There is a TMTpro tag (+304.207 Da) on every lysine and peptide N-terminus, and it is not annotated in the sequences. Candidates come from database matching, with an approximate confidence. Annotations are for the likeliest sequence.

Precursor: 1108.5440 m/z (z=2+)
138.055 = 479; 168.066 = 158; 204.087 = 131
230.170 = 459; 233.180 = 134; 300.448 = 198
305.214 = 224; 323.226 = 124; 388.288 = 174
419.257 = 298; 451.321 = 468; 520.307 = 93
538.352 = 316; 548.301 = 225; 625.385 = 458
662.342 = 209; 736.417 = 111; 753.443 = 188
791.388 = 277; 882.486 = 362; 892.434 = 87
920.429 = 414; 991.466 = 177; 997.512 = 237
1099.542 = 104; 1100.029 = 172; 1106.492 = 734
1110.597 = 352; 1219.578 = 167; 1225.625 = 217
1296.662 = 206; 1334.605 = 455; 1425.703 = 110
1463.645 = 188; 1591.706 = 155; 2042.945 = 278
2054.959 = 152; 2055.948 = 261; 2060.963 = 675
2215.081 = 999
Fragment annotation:
451.321: y1 +K
538.352: y2 +S
625.385: y3 +S
753.443: y4 +Q
882.486: y5 +E
997.512: y6 +D
1110.597: y7 +L
1225.625: y8 +D
1296.662: y9 +A
1425.703: y10 +E
419.257: b1 +N
548.301: b2 +E
662.342: b3 +N
791.388: b4 +E
920.429: b5 +E
991.466: b6 +A
1106.492: b7 +D
1219.578: b8 +L
1334.605: b9 +D
1463.645: b10 +E
1591.706: b11 +Q
736.417: y4-17
520.307: a2
892.434: a5
1099.542: prec-18^2
1100.029: prec-17^2
305.214: tag ion
Possible sequences: {"NENEEADLDEQSSK": "99%"}
Modified residues: only the fixed ones; Calculated mass: 2215.0737 Da; Precursor mass error: -0.1 ppm; Matched intensity: 62%; Bond coverage: 13 of 13; Organism: Homo sapiens; Measured neutral mass: 2215.073 Da; Residues whose order the peaks leave open: none

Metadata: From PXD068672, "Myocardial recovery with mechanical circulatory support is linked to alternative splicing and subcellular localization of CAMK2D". Sample origin: Homo sapiens. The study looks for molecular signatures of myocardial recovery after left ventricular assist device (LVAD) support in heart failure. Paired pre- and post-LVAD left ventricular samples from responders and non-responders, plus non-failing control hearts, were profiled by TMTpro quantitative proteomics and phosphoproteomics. Recorded for this sample: material: left ventricular myocardium. Proteins were cut into peptides with trypsin. Measurements were performed with Q Exactive HF-X as the instrument. These are deconvoluted peaks, so an ion of higher charge, the precursor included, can appear at its 1+ m/z.